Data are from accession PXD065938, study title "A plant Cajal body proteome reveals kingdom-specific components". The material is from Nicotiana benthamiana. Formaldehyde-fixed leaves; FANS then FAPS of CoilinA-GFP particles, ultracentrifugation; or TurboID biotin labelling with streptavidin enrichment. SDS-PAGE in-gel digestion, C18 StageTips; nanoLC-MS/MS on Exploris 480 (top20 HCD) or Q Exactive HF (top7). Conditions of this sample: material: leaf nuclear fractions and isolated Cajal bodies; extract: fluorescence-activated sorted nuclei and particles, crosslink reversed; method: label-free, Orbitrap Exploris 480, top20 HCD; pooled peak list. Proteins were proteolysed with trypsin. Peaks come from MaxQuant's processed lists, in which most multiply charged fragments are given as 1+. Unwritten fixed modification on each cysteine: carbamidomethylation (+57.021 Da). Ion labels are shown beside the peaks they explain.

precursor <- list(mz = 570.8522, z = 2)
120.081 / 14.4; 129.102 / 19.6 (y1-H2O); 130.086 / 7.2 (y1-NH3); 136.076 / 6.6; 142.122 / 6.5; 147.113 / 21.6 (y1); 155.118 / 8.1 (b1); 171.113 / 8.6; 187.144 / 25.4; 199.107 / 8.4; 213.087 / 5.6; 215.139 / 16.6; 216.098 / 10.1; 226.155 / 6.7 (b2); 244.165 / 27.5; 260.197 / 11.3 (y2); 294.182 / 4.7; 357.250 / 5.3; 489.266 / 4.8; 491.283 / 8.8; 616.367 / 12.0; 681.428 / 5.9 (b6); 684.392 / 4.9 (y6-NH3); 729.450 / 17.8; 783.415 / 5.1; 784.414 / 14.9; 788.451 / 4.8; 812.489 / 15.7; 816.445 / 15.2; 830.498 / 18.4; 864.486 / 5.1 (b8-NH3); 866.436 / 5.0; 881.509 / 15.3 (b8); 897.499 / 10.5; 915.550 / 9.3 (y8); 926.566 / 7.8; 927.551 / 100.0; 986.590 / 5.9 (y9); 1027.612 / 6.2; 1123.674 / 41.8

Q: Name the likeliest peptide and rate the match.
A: [Delta:H(2)C(2)]-KATLQLAEIK, 90%

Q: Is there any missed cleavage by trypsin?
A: 1, C-terminal to K1.

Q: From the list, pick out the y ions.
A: y1, y2, y8 and y9.